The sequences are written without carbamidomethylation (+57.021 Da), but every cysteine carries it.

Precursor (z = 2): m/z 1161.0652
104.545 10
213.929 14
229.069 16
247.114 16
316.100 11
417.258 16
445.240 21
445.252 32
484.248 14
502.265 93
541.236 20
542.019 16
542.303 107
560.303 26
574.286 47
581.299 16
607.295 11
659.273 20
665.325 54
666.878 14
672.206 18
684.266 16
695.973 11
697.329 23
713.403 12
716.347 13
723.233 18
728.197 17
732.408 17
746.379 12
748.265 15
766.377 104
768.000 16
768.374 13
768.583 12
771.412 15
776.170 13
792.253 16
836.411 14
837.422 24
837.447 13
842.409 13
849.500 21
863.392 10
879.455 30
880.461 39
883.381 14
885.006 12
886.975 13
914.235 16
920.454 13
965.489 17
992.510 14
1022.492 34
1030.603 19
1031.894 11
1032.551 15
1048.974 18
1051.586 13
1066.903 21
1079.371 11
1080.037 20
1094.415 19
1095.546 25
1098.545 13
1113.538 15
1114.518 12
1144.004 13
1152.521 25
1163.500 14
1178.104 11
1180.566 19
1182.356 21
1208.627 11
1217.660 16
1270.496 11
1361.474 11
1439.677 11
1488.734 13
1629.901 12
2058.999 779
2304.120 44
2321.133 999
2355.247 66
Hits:
1) YVPTVFENYITDITYGPNSK, probability 99%
Calculated monoisotopic mass: 2320.1263 Da
Precursor mass error: -4.5 ppm
Intensity explained: 66%
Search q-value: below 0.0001
Protein match: GTP-binding protein rho4 (rho4, Q874R1)
Position in protein: 43-62
Neutral mass: 2320.116 Da
Order not shown by the fragments: Y1-V2, P3-V5, F6-E7, N8-Y9, T11-D12, P17-K20
Ion assignments:
445.24 y4
484.25 y5-18
502.27 y5
542.30 b5-18
560.30 b5
574.29 int(PTVFE)
665.33 y6
766.38 y7
836.41 b7
879.46 y8
1095.55 y10
1113.54 b9
1208.63 y11
2059.00 y18
2321.13 prec

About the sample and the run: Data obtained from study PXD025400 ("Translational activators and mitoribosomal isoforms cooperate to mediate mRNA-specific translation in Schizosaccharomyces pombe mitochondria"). Sample: Schizosaccharomyces pombe 927. The sample: material: mitochondria; extract: anti-cMyc immunoprecipitate. Proteolysis was carried out with trypsin. Mass spectrometer used: timsTOF Pro.